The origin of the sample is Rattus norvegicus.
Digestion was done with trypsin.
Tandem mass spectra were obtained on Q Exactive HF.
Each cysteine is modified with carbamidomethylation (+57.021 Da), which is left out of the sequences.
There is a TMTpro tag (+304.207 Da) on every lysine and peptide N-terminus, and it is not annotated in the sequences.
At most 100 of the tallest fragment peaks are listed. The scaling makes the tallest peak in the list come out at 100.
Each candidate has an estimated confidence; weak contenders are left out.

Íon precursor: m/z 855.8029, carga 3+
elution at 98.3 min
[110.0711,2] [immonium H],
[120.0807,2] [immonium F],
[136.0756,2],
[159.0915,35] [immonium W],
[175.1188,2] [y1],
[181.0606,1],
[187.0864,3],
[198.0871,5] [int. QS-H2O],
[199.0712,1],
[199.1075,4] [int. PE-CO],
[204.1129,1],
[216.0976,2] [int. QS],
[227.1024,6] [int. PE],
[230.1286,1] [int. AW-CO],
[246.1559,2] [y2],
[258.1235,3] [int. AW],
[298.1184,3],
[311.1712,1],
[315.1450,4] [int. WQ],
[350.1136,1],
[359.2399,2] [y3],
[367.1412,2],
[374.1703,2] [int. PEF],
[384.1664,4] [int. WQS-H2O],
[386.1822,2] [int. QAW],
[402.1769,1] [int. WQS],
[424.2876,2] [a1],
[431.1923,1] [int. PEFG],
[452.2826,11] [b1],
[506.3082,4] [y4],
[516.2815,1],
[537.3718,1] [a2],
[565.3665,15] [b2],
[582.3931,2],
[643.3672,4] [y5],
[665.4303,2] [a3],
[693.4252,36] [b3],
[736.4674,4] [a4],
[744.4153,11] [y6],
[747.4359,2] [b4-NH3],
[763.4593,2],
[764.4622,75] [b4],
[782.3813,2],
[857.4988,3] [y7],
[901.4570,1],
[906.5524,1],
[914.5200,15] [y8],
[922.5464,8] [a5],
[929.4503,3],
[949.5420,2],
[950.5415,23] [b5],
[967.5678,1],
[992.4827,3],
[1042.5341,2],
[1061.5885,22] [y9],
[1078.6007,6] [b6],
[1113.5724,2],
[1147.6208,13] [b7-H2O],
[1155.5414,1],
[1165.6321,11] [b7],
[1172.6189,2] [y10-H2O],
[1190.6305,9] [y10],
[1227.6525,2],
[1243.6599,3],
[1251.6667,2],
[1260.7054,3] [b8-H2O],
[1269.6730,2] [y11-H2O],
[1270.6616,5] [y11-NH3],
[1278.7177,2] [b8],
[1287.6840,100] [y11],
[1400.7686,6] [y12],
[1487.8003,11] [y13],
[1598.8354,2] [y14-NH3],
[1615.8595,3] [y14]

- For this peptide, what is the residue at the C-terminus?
  R, arginine.

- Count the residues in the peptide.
  It has 19 residues.

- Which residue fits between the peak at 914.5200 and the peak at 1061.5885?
  The residue mass of phenylalanine (F) is 147.0684, which matches the gap of 147.0685.

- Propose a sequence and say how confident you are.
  {"FIQAWQSLPEFGITHFIAR": "near certain"}

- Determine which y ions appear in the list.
  y1, y2, y3, y4, y5, y6, y7, y8, y9, y10, y11, y12, y13 and y14.